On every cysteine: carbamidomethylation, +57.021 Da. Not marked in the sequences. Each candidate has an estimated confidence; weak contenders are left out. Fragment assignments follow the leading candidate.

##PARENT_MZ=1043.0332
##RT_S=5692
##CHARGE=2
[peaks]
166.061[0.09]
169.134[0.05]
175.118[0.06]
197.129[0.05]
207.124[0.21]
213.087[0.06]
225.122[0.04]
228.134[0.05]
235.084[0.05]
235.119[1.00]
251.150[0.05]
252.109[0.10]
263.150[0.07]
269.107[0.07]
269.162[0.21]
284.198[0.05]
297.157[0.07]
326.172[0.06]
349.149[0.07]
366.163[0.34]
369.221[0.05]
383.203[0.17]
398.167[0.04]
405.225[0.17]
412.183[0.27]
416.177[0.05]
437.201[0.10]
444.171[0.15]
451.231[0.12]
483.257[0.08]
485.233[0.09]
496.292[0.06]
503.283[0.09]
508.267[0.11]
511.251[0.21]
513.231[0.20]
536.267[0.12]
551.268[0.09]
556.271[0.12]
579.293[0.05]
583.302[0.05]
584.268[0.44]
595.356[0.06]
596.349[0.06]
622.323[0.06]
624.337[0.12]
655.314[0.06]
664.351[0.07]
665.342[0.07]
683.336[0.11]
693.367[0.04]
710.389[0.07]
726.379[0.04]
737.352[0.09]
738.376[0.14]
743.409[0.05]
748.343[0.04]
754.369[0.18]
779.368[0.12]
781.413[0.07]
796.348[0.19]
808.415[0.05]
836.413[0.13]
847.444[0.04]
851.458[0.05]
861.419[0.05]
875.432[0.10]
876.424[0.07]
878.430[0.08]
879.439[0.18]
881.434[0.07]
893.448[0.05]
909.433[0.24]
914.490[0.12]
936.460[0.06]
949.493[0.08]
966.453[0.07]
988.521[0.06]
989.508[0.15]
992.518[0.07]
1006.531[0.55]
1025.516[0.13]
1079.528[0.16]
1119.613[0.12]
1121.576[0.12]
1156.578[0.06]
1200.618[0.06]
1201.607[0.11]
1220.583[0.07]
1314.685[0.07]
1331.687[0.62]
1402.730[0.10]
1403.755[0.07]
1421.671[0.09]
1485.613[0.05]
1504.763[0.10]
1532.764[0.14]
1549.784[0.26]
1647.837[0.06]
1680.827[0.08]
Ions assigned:
269.16 y2+
383.20 y3+
496.29 y4+
595.36 y5+
710.39 y6+
781.41 y7+
1006.53 y9+
1119.61 y10+
1331.69 y12+
1402.73 y13+
1549.78 y14+
1680.83 y15+
405.23 b4+
536.27 b5+
683.34 b6+
754.37 b7+
966.45 b9+
1079.53 b10+
251.15 y2-H2O+
693.37 y6-NH3+
988.52 y9-H2O+
989.51 y9-NH3+
1314.69 y12-NH3+
1532.76 y14-NH3+
737.35 b14-NH3++
508.27 a5+
726.38 a7+
297.16 internal PQA
326.17 internal PDI
412.18 internal PQAD
416.18 internal HMF
511.25 internal PQADV
513.23 internal PHMF
584.27 internal PHMFA
622.32 internal PDIPQA
624.34 internal PQADVI
Suggested sequence: AVPHMFAPDIPQADVINHL (high, 99%)
Mods: none | Elemental formula: C95H145N25O26S | Calculated mass: 2084.0513 Da | Mass error: +0.2 ppm | Backbone bonds with an ion: 12 of 18 | Protein: Uncharacterized protein (g.25157, A0A1B6EMT4) | Protein positions: 61-79 | Precursor neutral mass: 2084.052 Da | Order taken from the database: A1-H4, P8-D9, P11-Q12, H18-L19

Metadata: Sample conditions: organism: Cuerna striata; material: spermatostyles (pooled from several males); extract: SDS-PAGE gel slice, in-gel tryptic digest; fraction: gel slice 4. Protein digestion was performed with trypsin. The instrument used was Orbitrap Fusion Lumos.